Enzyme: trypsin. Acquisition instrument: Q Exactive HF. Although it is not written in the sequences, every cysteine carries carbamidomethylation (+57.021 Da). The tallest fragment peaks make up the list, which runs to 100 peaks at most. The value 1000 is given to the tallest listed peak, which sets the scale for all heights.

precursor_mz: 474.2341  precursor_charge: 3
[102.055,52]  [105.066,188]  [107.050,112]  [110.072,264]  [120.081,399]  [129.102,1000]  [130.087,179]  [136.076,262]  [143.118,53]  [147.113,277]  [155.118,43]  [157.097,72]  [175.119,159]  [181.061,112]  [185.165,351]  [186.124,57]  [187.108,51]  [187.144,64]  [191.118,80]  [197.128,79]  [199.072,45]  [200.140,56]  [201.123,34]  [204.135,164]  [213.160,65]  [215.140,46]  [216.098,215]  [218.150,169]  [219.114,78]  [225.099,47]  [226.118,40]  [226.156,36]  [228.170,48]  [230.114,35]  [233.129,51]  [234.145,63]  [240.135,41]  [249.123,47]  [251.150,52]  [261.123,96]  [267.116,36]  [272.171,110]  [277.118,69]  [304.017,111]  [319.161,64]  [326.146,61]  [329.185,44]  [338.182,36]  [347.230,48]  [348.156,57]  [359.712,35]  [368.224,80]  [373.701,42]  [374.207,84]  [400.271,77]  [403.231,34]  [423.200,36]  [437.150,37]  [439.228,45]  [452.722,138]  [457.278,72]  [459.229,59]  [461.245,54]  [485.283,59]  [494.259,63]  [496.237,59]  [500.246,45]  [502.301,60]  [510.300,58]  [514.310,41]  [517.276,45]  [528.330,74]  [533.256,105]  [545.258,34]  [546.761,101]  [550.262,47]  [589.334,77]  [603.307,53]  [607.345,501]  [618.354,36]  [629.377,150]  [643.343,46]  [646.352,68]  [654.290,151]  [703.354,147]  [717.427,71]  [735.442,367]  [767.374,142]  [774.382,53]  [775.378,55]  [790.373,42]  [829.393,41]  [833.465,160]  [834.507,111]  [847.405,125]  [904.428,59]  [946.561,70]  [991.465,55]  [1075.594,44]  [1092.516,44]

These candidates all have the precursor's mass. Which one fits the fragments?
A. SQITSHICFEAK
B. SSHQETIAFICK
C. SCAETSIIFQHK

SQITSHICFEAK (A).

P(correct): 99%
Peak annotations:
  147.113 y1
  218.150 y2
  494.259 y4
  654.290 y5
  767.374 y6
  904.428 y7
  452.722 y7 2+
  991.465 y8
  496.237 y8 2+
  1092.516 y9
  546.761 y9 2+
  603.307 y10 2+
  216.098 b2
  329.185 b3
  129.102 y1-H2O
  130.087 y1-NH3
  201.123 y2-NH3
  199.072 b2-NH3
  326.146 internal TSH
  338.182 internal SHI
  348.156 internal FEA
  437.150 internal CFE
  439.228 internal ITSH
  102.055 E immonium
  110.072 H immonium
  120.081 F immonium
Likely interfering peptide: KAFELGFTQKPR, 3+, precursor 474.60. Ions: y1 175.119, b2 200.140, y2 272.171, b5 589.334, y5 629.377, b6 646.352, y7 833.465, y9 1075.594